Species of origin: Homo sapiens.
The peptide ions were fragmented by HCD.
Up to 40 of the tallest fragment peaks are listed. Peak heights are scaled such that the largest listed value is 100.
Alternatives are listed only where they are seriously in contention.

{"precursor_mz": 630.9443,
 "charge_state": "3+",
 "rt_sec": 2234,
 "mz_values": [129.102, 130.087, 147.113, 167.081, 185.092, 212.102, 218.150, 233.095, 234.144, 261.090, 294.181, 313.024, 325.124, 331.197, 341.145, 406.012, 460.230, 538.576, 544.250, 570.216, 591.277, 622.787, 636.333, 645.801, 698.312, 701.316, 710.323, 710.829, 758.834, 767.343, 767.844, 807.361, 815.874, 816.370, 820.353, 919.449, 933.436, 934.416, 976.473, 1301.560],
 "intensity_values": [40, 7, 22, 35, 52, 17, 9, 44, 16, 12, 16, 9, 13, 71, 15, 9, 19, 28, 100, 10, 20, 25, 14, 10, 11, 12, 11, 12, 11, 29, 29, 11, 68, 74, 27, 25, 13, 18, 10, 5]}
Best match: EMPNENDKLNDMEPSK (confident, 99%)
PTMs: none
Elemental formula: C76H123N21O31S2
Backbone bonds with an ion: 10 of 15
Source protein: Vesicle-associated membrane protein-associated protein A (VAPA, Q9P0L0)
Protein's organism: Homo sapiens
Residues the ladder does not order: E1-M2, N6-K8, N10-D11, M12-E13
Assigned peaks:
y14^3	544.250
y14^2 isotope	816.370
y3	331.197
y14^2	815.874
a2	233.095
y1-H2O	129.102
y13^2 isotope	767.844
y13^2	767.343
y7	820.353
y1	147.113
y5	591.277
y2	234.144
internal-PNE	341.145
y8	933.436
b2	261.090
y12-H2O^2	701.316
y12^2 isotope	710.829
y12^2	710.323
y13-NH3^2	758.834
y14-NH3^2	807.361
internal-PNENDK	698.312
y11^2	645.801
internal-PNEND	570.216
y1-NH3	130.087